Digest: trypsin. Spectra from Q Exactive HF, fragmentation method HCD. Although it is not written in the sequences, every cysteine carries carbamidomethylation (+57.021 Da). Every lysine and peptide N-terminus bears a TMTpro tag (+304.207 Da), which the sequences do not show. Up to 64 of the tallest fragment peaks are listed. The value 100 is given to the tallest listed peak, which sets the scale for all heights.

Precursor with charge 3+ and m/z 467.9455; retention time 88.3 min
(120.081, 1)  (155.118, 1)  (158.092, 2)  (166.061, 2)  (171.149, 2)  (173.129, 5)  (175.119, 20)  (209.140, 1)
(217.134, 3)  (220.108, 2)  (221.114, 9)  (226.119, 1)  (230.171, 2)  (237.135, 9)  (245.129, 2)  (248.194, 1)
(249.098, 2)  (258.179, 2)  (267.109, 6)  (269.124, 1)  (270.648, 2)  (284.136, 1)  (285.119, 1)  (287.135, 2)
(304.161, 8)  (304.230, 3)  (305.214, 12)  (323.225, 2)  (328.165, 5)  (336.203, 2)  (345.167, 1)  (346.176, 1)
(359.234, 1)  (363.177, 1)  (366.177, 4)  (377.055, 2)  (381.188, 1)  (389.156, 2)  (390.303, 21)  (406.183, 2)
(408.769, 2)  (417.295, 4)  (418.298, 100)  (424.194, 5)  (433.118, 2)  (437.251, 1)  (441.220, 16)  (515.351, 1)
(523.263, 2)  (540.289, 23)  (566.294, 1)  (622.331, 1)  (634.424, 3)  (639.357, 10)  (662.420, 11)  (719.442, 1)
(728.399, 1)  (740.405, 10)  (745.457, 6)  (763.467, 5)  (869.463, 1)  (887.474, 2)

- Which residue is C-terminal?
  Residue: arginine (R).

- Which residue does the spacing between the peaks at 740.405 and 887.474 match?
  Difference 147.069, in line with phenylalanine (F) (residue mass 147.068).

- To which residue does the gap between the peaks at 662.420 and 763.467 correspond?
  The distance between the peaks is 101.047, which fits the residue mass of threonine (T), 101.048.

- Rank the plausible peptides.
  LPFTVVHER (almost certain)

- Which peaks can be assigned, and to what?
  b1	418.298
y4	540.289
a1	390.303
y1	175.119
y3	441.220
whole tag	305.214
b3	662.420
y5	639.357
y6	740.405
internal VH	237.135
y3++	221.114
y2	304.161
internal HE	267.109
b4-H2O	745.457
internal PFT-H2O	328.165
y3-NH3	424.194
b4	763.467
internal VHE	366.177
a3	634.424
internal PF-CO	217.134
y7	887.474
internal VVH	336.203
y4++	270.648
y4-NH3	523.263
internal HE-H2O	249.098
y1-NH3	158.092
internal PF	245.129
y2-NH3	287.135
immonium F	120.081
internal VH-CO	209.140
b2	515.351
y5-NH3	622.331
internal PFT	346.176
internal TVVH	437.251
y7-H2O	869.463

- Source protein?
  GPI-anchor transamidase component PIGS (Pigs, Q6PD26), residues 82 to 90.

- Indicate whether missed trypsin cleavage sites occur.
  No missed sites.

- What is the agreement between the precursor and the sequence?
  That is an error of +3.3 ppm, since the calculated m/z is 467.9440.

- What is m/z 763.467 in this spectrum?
  The peak at m/z 763.467 is assigned to b4, which represents the first 4 residues (LPFT), charge 1+.